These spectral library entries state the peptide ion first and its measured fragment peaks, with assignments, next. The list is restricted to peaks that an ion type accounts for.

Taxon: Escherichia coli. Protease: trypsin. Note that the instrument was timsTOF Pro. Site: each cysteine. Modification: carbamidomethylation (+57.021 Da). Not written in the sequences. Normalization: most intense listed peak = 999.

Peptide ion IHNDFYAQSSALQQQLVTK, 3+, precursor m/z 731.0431
377.144 = 136 (int(NDF)) | 460.308 = 121 (y4) | 479.292 = 155 (y8^2)
573.242 = 126 (b10-H2O^2) | 588.375 = 117 (y5) | 608.768 = 208 (b11-H2O^2)
627.283 = 617 (b5) | 698.408 = 201 (y6-H2O) | 790.343 = 542 (b6)
802.369 = 125 (b14^2) | 827.458 = 345 (y7-NH3) | 844.484 = 999 (y7)
861.381 = 277 (b7) | 940.540 = 260 (y8-NH3) | 957.570 = 616 (y8)
989.444 = 837 (b8) | 1028.608 = 376 (y9) | 1115.623 = 158 (y10)
1145.487 = 143 (b10-H2O)
Estimated confidence: 0.99